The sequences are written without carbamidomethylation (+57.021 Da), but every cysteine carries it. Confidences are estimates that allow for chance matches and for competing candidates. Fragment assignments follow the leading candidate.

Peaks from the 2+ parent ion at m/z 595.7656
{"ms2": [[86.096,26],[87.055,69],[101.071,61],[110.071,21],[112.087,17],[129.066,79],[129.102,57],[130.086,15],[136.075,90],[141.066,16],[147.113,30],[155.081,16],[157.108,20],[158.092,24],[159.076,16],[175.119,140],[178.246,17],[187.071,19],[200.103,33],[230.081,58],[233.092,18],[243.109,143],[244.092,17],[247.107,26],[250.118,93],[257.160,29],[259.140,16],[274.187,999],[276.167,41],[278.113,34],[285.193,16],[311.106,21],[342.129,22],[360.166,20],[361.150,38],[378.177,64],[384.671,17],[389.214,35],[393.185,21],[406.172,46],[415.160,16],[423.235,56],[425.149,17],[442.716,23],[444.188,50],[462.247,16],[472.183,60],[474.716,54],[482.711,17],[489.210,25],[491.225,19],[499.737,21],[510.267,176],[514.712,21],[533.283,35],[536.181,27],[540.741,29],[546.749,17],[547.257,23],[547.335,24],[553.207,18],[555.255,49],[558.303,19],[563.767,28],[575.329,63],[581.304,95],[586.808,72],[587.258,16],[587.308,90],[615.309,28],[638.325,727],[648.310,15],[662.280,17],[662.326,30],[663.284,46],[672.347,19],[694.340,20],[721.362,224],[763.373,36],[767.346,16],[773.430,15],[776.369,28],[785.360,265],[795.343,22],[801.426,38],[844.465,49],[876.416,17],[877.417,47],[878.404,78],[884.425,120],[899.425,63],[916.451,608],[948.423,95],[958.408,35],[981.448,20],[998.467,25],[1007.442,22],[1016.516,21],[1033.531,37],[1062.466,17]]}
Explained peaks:
y1 175.119
y2 276.167
y3 423.235
y4 510.267
y5 581.304
y6 638.325
y7 785.360
y7^2+ 393.185
y8 948.423
y8^2+ 474.716
y9 1062.466
b2 129.066
b3 243.109
b4 406.172
b5 553.207
y1-18 157.108
y1-17 158.092
y2-17 259.140
y7-64 721.362
y7-18 767.346
y7-17^2+ 384.671
y8-64 884.425
y8-64^2+ 442.716
y9-64 998.467
b5-64 489.210
b5-17 536.181
a2 101.071
a4 378.177
p-64^2+ 563.767
p-17^2+ 587.258
NYM[Oxidation] internal 425.149
imm N 87.055
imm R-17 112.087
imm Y 136.075
Peptide: GANYM[Oxidation]GASFTR
How sure: 0.99
Calculated monoisotopic mass: 1189.5186 Da; Mass error: -1.6 ppm; Measured neutral mass: 1189.517 Da
Probably mixed in: RGYVVPEDVR (2+), giving y2 274.187, y3 389.214, b5 575.329, y5 615.309, b7 801.426, b8 916.451, y9 1033.531

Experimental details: Sampled organism(s): Prevotella intermedia ATCC 25611 = DSM 20706. Conditions of this sample: strain: ATCC 25611. Proteolysis: trypsin. The mass spectrometer used for acquisition was Orbitrap Fusion Lumos.